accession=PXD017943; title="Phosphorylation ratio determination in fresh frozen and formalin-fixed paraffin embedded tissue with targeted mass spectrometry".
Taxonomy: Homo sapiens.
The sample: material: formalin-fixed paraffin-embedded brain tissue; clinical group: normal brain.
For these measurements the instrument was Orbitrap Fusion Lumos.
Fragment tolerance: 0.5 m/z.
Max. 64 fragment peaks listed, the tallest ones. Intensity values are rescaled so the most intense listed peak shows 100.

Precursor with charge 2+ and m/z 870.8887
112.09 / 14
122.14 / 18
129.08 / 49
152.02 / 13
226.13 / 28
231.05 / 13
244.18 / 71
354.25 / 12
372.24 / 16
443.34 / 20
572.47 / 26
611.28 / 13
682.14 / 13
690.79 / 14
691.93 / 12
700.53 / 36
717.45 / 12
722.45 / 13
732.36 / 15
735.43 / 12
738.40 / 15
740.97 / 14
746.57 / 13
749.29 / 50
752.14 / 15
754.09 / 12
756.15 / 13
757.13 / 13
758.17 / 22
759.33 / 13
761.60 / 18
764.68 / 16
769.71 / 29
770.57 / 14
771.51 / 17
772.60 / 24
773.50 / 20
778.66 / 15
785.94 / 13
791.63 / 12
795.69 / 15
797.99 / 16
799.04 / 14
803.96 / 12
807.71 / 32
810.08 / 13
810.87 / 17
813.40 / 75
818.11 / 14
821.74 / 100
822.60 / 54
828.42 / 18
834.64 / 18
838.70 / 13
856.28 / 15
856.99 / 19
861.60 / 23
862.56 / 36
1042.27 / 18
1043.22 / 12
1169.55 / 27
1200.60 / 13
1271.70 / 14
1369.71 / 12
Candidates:
1. DKKAEGAATEEEGT[Phospho]PK (probable)
2. DKKAEGAAT[Phospho]EEEGTPK (unlikely)
The doubt is over which residue is modified.
Calculated monoisotopic mass: 1739.7615 Da
Error: +0.8 ppm
Share of listed intensity explained: 40%
Source protein: Brain acid soluble protein 1 (BASP1, P80723)
Protein positions: 23-38
Species: Homo sapiens
Neutral mass: 1739.763 Da
Stretches of unproven order: G6-A8, T9-E11, E12-K16
Assigned peaks, taking the likeliest candidate:
m/z 821.74: prec-H3PO4++
m/z 813.40: y15++
m/z 244.18: b2 or y2
m/z 129.08: y1-H2O
m/z 700.53: b7 or b14-H3PO4++
m/z 226.13: b2-H2O or y2-H2O
m/z 1169.55: y11
m/z 572.47: b5
m/z 443.34: b4
m/z 771.51: b8
m/z 372.24: b3
m/z 764.68: y15-H3PO4++
m/z 1271.70: y13-H3PO4
m/z 611.28: y5
m/z 1200.60: y12-H3PO4
m/z 1369.71: y13
m/z 354.25: b3-H2O